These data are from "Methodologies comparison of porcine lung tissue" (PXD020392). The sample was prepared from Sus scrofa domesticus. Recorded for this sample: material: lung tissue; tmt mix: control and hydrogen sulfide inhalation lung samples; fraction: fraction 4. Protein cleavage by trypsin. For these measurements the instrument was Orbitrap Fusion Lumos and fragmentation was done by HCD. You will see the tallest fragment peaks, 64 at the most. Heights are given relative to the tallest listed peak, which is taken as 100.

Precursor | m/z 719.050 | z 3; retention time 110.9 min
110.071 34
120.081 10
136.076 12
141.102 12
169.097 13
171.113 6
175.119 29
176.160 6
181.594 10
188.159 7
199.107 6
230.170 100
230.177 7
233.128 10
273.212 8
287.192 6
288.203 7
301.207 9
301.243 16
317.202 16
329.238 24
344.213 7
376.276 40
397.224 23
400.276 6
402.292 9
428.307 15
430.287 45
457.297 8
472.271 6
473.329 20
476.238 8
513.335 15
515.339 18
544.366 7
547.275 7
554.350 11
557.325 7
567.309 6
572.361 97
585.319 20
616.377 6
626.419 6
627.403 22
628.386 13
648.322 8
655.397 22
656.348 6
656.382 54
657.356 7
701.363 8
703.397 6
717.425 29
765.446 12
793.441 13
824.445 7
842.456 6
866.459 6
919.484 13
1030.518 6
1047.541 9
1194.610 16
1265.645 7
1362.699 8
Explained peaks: 175.119: y1 +R, 288.203: y2 +L, 616.377: y6, 717.425: y7 +T, 919.484: y9 +SD, 1047.541: y10 +Q, 1194.610: y11 +F, 1265.645: y12 +A, 1362.699: y13 +P, 317.202: b1 +[TMT6plex]-S, 430.287: b2 +L, 656.382: b4 +PE, 793.441: b5 +H, 397.224: b5++, 1030.518: y10-NH3, 402.292: a2, 628.386: a4, 765.446: a5, 110.071: imm(H), 120.081: imm(F), 230.170: tag ion
Best candidate: [TMT6plex]-SLPEHPAFQSDTGISALR
How sure: secure, 99%
PTMs: a TMT 6/10/11-plex tag on the N-terminus
Elemental formula: C92[13C]4H152N25[15N]O30
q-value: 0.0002